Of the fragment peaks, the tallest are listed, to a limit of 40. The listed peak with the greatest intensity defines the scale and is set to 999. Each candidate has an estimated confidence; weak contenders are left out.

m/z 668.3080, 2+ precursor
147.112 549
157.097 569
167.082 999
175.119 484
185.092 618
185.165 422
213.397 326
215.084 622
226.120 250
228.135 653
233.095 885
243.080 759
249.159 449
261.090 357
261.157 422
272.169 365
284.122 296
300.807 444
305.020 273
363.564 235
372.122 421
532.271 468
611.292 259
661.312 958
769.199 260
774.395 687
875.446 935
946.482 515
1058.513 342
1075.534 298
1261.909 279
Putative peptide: EMEATIEGEAQK
Conf.: secure
Also possible: none
Mods: none; Calculated monoisotopic mass: 1334.6024 Da; Error: -0.7 ppm; Bond coverage: 7 of 11; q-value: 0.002; Protein match: Cordon-bleu WH2 repeat protein-like 1 (Cobll1, A0ABK0LX00); Order not fixed by the main ion series: E1-M2, G8-Q11
Matched peaks:
147.11 y1
233.10 a2
243.08 b2-18
261.09 b2
372.12 b3-18
532.27 y5
661.31 y6
774.40 y7
875.45 y8
946.48 y9
1075.53 y10

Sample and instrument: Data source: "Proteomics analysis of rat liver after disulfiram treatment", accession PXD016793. Species: Rattus norvegicus. Liver homogenized in sodium deoxycholate buffer, reduced/alkylated (TCEP, chloroacetamide), trypsin digested, SDB-RPS StageTip cleanup; nanoLC C18 120 min gradient, Q Exactive HF-X DDA top20 HCD positive mode; MaxQuant LFQ. The sample: strain: Sprague-Dawley; material: liver; treatment: none (standard diet alone); dose: 0 mg/kg body weight; medium: standard diet; time: 12 weeks. Digestion protease: trypsin. Peptide fragmentation: HCD.